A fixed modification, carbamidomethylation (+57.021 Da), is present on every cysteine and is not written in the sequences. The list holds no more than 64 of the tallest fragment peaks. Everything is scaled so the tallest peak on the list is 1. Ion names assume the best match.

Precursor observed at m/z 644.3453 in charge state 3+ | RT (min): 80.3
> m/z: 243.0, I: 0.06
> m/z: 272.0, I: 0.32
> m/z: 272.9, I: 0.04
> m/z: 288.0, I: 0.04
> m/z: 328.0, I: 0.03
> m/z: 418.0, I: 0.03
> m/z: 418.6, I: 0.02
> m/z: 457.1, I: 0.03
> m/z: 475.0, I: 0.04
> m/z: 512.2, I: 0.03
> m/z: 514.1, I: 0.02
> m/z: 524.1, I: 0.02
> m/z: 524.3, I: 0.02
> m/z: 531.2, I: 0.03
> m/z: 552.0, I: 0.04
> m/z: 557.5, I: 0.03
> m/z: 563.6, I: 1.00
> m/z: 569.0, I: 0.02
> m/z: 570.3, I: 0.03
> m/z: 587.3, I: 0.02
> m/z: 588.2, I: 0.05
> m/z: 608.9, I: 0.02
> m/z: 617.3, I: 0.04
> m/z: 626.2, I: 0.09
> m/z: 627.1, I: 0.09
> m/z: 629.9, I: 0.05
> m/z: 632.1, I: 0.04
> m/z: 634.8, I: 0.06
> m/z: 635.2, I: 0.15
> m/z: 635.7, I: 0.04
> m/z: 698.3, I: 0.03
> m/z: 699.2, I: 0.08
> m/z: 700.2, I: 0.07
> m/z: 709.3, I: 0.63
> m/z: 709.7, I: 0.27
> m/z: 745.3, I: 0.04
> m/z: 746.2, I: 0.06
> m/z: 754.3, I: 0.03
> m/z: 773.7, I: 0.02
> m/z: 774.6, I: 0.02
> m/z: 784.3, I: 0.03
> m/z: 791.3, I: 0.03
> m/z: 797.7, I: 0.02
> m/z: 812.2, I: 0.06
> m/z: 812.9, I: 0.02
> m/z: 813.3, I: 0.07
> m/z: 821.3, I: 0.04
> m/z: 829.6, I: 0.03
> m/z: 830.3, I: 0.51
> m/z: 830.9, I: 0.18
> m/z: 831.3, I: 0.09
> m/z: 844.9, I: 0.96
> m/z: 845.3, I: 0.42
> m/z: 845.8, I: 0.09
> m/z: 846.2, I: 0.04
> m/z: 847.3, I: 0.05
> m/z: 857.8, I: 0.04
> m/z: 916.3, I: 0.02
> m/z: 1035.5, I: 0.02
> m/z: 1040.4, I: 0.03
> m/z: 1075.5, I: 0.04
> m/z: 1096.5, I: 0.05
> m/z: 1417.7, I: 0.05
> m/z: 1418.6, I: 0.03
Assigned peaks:
- 243.0: b2
- 272.0: y2
- 514.1: b5
- 563.6: y15^3
- 617.3: b11^2
- 627.1: b6
- 698.3: y6
- 709.3: y12^2
- 830.3: b15^2
- 844.9: y15^2
- 1096.5: b10
- 1417.7: y12
- 1418.6: y12 13C
Possible peptides:
#1 IEPSSLDQLLHPTIDPR, probability 99%
Modified residues: none
Formula: C85H139N23O28
Calculated monoisotopic mass: 1930.0160 Da
Matched intensity: 57%

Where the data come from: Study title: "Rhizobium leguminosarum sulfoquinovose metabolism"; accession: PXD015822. Species of origin: Rhizobium cf. leguminosarum. The study examines how Rhizobium leguminosarum metabolises sulfoquinovose by comparing whole-cell proteomes of cultures grown with and without sulfoquinovose. Five biological replicates per growth condition were analysed by label-free quantification. Experimental condition: material: whole cell lysate; treatment: sulfoquinovose. Peptides were produced with trypsin as the protease. Instrument: LTQ Orbitrap Elite; fragmentation: CID. Expect fragment mass errors of up to 0.5 m/z.